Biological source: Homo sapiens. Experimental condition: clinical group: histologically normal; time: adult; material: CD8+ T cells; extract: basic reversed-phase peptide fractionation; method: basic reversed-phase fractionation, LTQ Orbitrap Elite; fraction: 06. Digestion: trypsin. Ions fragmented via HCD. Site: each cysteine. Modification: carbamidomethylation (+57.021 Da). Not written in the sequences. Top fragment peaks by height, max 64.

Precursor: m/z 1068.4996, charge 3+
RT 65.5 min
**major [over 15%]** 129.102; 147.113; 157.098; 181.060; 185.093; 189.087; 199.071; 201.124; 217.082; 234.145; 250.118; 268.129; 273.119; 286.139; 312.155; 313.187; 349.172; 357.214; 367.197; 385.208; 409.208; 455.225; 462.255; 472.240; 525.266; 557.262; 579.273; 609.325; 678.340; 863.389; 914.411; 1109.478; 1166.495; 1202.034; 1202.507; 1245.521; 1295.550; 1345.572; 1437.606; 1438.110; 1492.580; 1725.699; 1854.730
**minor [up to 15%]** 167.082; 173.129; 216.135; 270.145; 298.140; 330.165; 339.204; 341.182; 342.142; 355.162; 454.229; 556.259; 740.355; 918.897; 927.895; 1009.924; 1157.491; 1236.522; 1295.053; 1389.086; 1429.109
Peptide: ESLPSTVSANSLYEPEGERQDSSMFLDSK (90%)
Modifications: none; Calculated monoisotopic mass: 3202.4612 Da; Error: +4.9 ppm; Explained intensity: 46%; Cleavages seen: 10 of 28; From protein: Arf-GAP with coiled-coil, ANK repeat and PH domain-containing protein 2 (ACAP2, Q15057); Species: Homo sapiens; Neutral mass: 3202.477 Da; Stretches of unproven order: E1-S2, P4-S8, A9-E14, P15-S23
Matched peaks: {"y2": 234.145, "int PST-H2O": 268.129, "y3": 349.172, "b2-H2O": 199.071, "b2": 217.082, "y15++": 863.389, "b3-H2O": 312.155, "int PST": 286.139, "int SLPS": 385.208, "y4": 462.255, "y21++": 1202.034, "y5": 609.325, "y1-H2O": 129.102, "b4-H2O": 409.208, "int SAN": 273.119, "a2": 189.087, "int PSTVS": 472.240, "y1": 147.113, "y6": 740.355, "y16-H2O++": 918.897, "y2-H2O": 216.135, "b3": 330.165}